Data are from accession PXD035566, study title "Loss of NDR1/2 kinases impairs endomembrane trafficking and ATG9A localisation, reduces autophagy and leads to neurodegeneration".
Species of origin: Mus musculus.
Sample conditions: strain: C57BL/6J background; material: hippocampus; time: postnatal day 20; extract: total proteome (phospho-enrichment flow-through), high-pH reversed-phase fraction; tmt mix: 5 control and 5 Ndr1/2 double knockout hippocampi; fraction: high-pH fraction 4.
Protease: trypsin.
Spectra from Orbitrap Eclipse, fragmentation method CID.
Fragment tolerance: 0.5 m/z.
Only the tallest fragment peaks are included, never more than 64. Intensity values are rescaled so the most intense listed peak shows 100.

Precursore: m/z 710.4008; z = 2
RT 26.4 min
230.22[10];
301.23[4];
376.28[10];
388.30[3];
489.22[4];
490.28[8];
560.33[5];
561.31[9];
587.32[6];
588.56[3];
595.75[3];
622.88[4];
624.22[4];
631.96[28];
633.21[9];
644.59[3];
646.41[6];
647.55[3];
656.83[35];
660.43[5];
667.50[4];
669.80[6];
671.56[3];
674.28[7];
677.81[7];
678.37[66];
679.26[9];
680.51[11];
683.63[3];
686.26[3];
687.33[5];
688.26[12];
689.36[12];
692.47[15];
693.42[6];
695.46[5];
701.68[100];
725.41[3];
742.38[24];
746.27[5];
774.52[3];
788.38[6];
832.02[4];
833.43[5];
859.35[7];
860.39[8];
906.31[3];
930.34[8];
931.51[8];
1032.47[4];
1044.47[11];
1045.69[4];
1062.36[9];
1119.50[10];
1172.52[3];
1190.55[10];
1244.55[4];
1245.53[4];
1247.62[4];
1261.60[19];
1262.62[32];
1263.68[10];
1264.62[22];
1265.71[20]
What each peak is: {"376.28": "y1", "490.28": "y2", "561.31": "y3", "860.39": "y6", "931.51": "y7", "1032.47": "y8", "1119.50": "y9", "301.23": "b1", "388.30": "b2", "489.22": "b3", "560.33": "b4", "674.28": "b5", "788.38": "b6", "859.35": "b7", "930.34": "b8", "1044.47": "b9", "646.41": "a5", "701.68": "precursor-18^2+"}
Interpretation: (+229.16)-ASTANNAANK(+229.16)
Probability correct: 99%
PTMs: a TMT 6/10/11-plex tag on the N-terminus and a TMT 6/10/11-plex tag on K10
Chemical formula: C53[13C]8H104N16[15N]2O20
Monoisotopic mass: 1418.7883 Da
Matched intensity: 32%
Backbone bonds with an ion: 9 of 9
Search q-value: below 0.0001
From protein: Melanoma-associated antigen D1 (Tro, Q6DIC6)
Organism: Mus musculus
Measured neutral mass: 1418.787 Da
Order taken from the database: none